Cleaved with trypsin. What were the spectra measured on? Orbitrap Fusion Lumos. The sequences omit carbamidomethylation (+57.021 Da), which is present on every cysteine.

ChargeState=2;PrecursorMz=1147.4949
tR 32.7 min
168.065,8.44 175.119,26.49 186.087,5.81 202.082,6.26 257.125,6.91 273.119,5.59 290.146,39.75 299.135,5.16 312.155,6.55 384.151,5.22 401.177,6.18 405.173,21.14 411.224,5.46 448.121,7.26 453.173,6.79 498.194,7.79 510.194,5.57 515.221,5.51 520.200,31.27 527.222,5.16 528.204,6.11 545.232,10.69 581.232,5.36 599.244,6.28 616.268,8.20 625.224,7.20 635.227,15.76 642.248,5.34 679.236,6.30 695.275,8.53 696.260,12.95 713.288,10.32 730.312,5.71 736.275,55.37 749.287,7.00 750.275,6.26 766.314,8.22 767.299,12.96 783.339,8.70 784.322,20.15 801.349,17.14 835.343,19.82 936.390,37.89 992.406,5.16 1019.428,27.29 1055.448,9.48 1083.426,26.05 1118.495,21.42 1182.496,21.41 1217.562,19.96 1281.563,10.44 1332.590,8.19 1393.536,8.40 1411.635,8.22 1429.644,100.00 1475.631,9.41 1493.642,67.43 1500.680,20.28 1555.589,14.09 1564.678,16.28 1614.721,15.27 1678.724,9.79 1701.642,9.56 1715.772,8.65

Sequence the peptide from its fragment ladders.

Precursor m/z 1147.4949 at 2+ works out to 2292.975 Da neutral mass.

From the C-terminus, the y series, with water plus one proton (19.018) as its origin:
y1 175.119: +156.101 = R
y2 290.146: +115.027 = D
y3 405.173: +115.027 = D
y4 520.200: +115.027 = D
y5 635.227: +115.027 = D
y6 736.275: +101.048 = T
y7 835.343: +99.068 = V
y8 936.390: +101.047 = T
y9 1083.426: +147.036 = M(+15.99)
y10 1182.496: +99.070 = V
y11 1281.563: +99.067 = V
y13 1493.642: +212.079 = a gap that could be D + P
y14 1564.678: +71.036 = A
y15 1678.724: +114.046 = N
From the final y ion to the full peptide (MH+): 615.26 = a gap of unknown composition

Here is the b series, read from the N-terminus and starting from a proton (1.007):
b? 257.125: +256.118 = a gap consistent with Q + Q
b? 401.177: +144.052 = a gap that could be G + S
b? 515.221: +114.044 = N
b? 616.268: +101.047 = T
b? 730.312: +114.044 = N
b? 801.349: +71.037 = A

That gives [gap 256.118][gap 144.052]NTNA[gap 212.079]VVM(+15.99)TVTDDDDR; these steps do not settle the rest.

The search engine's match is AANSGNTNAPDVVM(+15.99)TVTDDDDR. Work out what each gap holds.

256.118: AAN, 256.117 by calculation
144.052: SG, 144.053 by calculation
212.079: PD, 212.080 by calculation
Peptide mass: 2292.976 Da (calculated).

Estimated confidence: secure
Matched peaks:
  175.119 y1
  186.087 AN internal
  202.082 NS internal
  257.125 b3
  273.119 y2-NH3
  290.146 y2
  312.155 PDV internal
  384.151 b5-NH3
  401.177 b5
  405.173 y3
  411.224 PDVV internal
  498.194 b6-NH3
  515.221 b6
  520.200 y4
  599.244 b7-NH3
  616.268 b7
  635.227 y5
  713.288 b8-NH3
  730.312 b8
  736.275 y6
  783.339 b9-H2O
  784.322 b9-NH3
  801.349 b9
  835.343 y7
  936.390 y8
  1019.428 y19²⁺
  1083.426 y9
  1118.495 y10-CH4SO
  1182.496 y10
  1217.562 y11-CH4SO
  1281.563 y11
  1332.590 y12-CH4SO
  1429.644 y13-CH4SO
  1475.631 y13-H2O
  1493.642 y13
  1500.680 y14-CH4SO
  1564.678 y14
  1614.721 y15-CH4SO
  1678.724 y15
  1715.772 y16-CH4SO